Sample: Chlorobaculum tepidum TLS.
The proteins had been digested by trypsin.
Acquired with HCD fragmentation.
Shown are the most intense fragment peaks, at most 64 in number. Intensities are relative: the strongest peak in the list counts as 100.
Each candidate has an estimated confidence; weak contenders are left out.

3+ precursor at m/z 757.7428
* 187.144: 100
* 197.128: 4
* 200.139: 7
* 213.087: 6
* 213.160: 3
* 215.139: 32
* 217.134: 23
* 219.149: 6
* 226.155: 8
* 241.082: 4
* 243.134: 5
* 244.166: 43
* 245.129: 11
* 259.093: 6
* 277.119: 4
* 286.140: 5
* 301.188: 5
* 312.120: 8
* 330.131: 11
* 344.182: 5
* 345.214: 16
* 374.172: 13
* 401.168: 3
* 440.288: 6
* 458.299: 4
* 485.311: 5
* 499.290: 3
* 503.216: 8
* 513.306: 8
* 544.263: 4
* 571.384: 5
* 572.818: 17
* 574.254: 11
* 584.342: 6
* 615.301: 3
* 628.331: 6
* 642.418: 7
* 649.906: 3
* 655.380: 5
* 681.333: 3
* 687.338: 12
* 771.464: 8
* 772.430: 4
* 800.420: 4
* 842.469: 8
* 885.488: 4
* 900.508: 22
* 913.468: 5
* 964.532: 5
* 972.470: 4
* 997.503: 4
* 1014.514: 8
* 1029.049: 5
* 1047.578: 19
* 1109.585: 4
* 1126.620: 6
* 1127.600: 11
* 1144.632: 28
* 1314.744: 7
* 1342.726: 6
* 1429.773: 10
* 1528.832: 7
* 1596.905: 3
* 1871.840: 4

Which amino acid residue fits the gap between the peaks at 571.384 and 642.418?
Taking the difference yields 71.034, in agreement with alanine (A), residue mass 71.037.

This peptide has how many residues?
Number of residues: 21.

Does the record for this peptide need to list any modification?
Yes. Modification entry: deamidation on N9.

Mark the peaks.
187.14	a2
197.13	b2-H2O
200.14	AK internal
215.14	b2
217.13	PF-CO internal
226.16	y2-H2O
241.08	EE-H2O internal
243.13	LE internal
244.17	y2
245.13	PF internal
259.09	EE internal
277.12	FE internal
286.14	N(deam)GL internal
312.12	EEA-H2O internal
330.13	EEA internal
344.18	b3
345.21	y3
374.17	PFE internal
401.17	EEAA internal
440.29	y4-H2O
458.30	y4
503.22	PFEE internal
544.26	b5
571.38	y5
572.82	y10++
574.25	PFEEA internal
615.30	b6
642.42	y6
687.34	PFEEAL internal
771.46	y7
842.47	b8
900.51	y8
964.53	y18++
1014.51	b10
1029.05	y19++
1047.58	y9
1109.59	b11-H2O
1126.62	y10-H2O
1127.60	b11
1144.63	y10
1314.74	y12
1429.77	y13
1528.83	y14

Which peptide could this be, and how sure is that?
TLEEAAKVN(deam)GLPFEEALLTPK
Assignment confidence: 98%
Other candidates: n/a

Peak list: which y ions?
y2, y3, y4, y5, y6, y7, y8, y9, y10, y12, y13, y14, y18 and y19.

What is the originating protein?
Large ribosomal subunit protein uL15 (rplO, Q8KAJ0), residues 151 to 171.

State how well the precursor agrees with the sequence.
A theoretical m/z of 757.7421 puts the error at +0.9 ppm.

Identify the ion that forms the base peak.
That peak, m/z 187.144, is a2: the first 2 residues (TL), charge 1+, minus CO.